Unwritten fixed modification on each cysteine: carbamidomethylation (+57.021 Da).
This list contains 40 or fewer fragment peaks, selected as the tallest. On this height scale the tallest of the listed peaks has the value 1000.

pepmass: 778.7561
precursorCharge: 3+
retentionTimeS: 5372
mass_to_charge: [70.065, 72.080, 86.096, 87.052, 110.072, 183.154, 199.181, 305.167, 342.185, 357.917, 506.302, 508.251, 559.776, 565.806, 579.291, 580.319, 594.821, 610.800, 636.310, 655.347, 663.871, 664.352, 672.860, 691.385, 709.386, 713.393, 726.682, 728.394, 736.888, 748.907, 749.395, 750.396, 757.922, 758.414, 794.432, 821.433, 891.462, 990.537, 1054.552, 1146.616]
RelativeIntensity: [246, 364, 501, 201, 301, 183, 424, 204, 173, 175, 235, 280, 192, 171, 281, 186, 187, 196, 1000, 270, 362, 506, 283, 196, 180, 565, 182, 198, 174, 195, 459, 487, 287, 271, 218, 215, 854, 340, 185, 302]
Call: LLSIGNHPSLNPTVAALGADAFR (prob. 90%)
Modified residues: none; Formula: C104H168N30O31; Intensity explained: 65%; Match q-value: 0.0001; Order not fixed by the main ion series: S3-N11, P12-T13, D20-R23
Fragment annotation:
70.065 imm. P
72.080 imm. V
86.096 imm. L/I
110.072 imm. H
199.181 a(2)
508.251 y(4)
579.291 y(5)
594.821 y(12)^2
636.310 y(6)
663.871 b(13)-18^2
664.352 b(13)-17^2
672.860 b(13)^2
713.393 b(14)-18^2
748.907 b(15)-18^2
749.395 y(7)
757.922 b(15)^2
891.462 y(9)
990.537 y(10)
1054.552 y(21)^2
1146.616 b(11)

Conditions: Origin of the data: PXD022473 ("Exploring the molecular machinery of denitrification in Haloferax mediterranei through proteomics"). Taxon: Haloferax mediterranei ATCC 33500. Sample details: strain: R-4 (ATCC 33500); material: membrane fraction (detergent micelles); genotype: wild type; treatment: anaerobic with 50 mM nitrate (denitrifying); time: 6 days anaerobic incubation; medium: 20% salt water with 0.5% yeast extract; extract: Triton X-100 solubilised membrane proteins; method: reversed-phase peptide LC, positive ESI QTOF, Auto MS/MS. The digesting enzyme was trypsin. Fragmentation technique: CID.